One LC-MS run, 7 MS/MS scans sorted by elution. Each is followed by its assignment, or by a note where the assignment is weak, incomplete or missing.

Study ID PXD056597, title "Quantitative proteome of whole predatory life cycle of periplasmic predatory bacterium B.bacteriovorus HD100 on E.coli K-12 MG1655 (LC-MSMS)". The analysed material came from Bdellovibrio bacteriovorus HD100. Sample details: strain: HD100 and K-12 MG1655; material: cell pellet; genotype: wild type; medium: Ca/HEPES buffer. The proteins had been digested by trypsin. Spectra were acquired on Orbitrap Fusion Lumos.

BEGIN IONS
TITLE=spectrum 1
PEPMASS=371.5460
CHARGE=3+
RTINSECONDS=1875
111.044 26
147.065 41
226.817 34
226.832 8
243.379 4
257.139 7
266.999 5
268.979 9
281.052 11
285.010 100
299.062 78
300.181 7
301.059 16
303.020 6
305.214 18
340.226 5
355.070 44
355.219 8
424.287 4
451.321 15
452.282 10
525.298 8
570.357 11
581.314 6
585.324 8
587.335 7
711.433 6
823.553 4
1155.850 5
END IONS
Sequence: no peptide assigned

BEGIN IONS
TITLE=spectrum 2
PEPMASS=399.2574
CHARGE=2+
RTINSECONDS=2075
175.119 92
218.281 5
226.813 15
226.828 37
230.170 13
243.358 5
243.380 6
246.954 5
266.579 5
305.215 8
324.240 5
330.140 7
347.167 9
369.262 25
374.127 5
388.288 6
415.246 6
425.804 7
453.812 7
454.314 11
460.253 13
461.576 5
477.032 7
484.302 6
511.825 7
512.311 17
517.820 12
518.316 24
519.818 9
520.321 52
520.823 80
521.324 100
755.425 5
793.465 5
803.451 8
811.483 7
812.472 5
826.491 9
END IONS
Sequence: unknown

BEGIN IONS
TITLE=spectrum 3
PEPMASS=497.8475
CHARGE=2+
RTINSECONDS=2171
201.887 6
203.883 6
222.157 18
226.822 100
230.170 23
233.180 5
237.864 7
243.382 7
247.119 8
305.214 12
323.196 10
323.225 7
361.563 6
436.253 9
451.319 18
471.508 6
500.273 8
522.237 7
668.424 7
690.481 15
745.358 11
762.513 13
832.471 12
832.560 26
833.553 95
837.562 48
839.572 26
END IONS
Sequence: unassigned

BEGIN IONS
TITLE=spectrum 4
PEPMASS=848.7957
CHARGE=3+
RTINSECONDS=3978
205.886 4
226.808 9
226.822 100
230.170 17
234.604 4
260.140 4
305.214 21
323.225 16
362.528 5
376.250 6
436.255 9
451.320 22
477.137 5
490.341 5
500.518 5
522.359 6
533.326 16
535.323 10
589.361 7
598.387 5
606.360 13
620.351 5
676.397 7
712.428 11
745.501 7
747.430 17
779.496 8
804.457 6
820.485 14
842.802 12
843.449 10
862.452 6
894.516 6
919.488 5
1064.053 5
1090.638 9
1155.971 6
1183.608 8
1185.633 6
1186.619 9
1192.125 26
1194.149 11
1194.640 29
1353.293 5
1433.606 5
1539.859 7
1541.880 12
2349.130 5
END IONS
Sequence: unknown

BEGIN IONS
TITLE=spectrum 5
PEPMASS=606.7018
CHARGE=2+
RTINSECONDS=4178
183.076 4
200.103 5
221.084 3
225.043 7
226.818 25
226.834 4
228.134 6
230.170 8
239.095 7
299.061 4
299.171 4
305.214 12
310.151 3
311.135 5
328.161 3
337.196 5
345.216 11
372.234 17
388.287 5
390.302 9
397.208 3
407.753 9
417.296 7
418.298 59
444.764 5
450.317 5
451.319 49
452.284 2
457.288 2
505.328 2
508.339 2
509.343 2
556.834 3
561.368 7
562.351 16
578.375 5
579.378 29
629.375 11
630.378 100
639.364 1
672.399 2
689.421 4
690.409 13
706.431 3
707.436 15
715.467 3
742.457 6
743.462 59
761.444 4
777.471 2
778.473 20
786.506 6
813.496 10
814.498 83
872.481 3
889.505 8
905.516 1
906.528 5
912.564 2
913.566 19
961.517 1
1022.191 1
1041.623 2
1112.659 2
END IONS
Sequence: unidentified
Some peaks fit a peptide that may have been co-isolated: [TMTpro]-LPDLAVQAQQK[TMTpro], charge 3, m/z 607.04; its peaks: 451.32 y1, 579.38 y2, 630.38 b3, 707.44 y3, 743.46 b4, 778.47 y4, 814.50 b5, 906.53 y5, 913.57 b6, 1041.62 b7, 1112.66 b8

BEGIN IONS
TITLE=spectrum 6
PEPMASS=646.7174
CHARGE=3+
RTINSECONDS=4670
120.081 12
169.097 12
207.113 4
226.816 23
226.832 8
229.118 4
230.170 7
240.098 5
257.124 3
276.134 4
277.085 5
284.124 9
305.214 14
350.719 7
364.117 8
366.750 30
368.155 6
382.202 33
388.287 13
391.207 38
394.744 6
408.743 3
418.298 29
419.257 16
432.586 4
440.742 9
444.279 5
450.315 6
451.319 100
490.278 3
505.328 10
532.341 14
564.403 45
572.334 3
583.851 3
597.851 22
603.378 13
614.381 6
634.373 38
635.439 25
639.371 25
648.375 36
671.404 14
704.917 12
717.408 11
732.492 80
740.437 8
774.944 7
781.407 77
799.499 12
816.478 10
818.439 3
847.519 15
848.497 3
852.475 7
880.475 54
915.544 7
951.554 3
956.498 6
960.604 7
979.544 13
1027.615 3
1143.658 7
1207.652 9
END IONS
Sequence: unassigned

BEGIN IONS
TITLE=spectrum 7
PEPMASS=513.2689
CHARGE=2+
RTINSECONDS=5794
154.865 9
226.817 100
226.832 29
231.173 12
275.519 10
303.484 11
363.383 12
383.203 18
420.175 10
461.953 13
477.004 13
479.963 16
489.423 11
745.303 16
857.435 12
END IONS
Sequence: unknown